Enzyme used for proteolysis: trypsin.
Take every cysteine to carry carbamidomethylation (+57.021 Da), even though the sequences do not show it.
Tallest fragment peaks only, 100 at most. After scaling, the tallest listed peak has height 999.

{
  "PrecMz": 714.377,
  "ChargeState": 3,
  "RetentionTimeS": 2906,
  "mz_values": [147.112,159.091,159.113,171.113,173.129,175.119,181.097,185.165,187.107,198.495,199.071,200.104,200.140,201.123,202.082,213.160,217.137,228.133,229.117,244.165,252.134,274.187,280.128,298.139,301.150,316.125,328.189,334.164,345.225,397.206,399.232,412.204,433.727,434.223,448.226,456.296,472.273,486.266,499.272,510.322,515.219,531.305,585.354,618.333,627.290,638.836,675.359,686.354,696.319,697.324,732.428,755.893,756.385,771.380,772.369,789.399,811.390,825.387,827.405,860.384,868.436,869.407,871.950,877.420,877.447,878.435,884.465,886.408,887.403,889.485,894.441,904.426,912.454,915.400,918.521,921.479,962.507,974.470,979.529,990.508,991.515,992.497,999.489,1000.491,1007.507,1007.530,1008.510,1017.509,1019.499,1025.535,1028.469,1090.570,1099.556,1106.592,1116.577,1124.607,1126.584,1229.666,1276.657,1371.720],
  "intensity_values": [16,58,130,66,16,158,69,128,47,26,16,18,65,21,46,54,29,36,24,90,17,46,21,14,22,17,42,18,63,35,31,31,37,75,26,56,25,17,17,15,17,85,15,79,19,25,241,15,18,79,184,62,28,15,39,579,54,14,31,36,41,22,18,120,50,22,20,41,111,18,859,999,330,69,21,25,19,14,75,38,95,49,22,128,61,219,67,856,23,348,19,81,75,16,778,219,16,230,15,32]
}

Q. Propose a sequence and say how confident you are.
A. AKAQSGGNPTIVIDNGSWAVR
Certainty: 99%
Also possible: none in contention

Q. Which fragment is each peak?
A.
y8+ 904.426
b10-H2O+ 894.441
y9+ 1017.509
y10+ 1116.577
y7+ 789.399
b11+ 1025.535
b10+ 912.454
y6+ 675.359
y11+ 1229.666
b11-H2O+ 1007.530
b12+ 1124.607
y1+ 175.119
y9-NH3+ 1000.491
int. IV-CO 185.165
y8-NH3+ 887.403
y4+ 531.305
b8-NH3+ 697.324
y5+ 618.333
y10-NH3+ 1099.556
b11-NH3+ 1008.510
int. AV 171.113
b2+ 200.140
y3+ 345.225
Imm-W 159.091
int. IV 213.160
y2+ 274.187
int. SGG 202.082
y8-H2O+ 886.408
y7-NH3+ 772.369
b9-H2O++ 397.206
b4+ 399.232
int. ID 229.117
y9-H2O+ 999.489
int. ID-CO 201.123
y17++ 871.950
int. AQ 200.104
b5+ 486.266
int. SGGN 316.125
b12-H2O+ 1106.592
y7-H2O+ 771.380

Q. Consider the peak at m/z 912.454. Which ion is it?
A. The m/z 912.454 peak is b10+, meaning the first 10 residues (AKAQSGGNPT), charge 1+.